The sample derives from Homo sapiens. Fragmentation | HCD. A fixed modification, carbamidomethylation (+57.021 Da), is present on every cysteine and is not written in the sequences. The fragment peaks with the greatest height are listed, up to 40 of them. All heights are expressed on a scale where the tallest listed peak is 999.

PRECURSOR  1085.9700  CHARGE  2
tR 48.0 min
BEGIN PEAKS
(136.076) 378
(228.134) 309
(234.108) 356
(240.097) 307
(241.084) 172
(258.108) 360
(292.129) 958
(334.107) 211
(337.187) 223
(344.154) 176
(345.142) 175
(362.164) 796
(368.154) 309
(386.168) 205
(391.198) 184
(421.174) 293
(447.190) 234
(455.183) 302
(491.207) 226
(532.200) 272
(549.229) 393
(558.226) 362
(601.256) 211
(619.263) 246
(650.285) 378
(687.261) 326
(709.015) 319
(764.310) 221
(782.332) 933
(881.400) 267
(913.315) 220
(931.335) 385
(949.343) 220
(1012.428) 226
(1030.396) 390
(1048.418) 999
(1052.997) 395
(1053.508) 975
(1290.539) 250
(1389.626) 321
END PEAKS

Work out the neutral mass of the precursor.
2169.925 Da, where the mass equals 2 times (m/z − 1.00728).

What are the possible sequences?
- ELGM(+15.99)EEEDVIEVYQEQTGG - very strong, 99%

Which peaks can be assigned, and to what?
1048.42 b9
292.13 int(YQ)
782.33 y7
362.16 y4
549.23 int(YQEQ)
1030.40 b9-H2O
931.34 b8-H2O
136.08 immonium Y
558.23 b5-H2O
258.11 int(QE)
234.11 y3
687.26 b6-H2O
1389.63 b12
368.15 int(QEQ-H2O)
240.10 int(QE-H2O)
421.17 int(YQE)
881.40 y8
1290.54 b11
619.26 y6
447.19 b4
491.21 y5
764.31 y7-H2O
949.34 b8
334.11 int(GM(+15.99)E)
601.26 y6-H2O
386.17 int(QEQ)
391.20 int(VYQ)
344.15 y4-H2O
345.14 y4-NH3

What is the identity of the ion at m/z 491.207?
It is y5 at m/z 491.207: the last 5 residues (EQTGG), charge 1+.

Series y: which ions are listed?
y3, y4, y5, y6, y7 and y8.

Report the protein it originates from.
Small ubiquitin-related modifier 1 (SUMO1, P63165), residues 79 to 97.

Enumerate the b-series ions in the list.
b4, b8, b9, b11 and b12.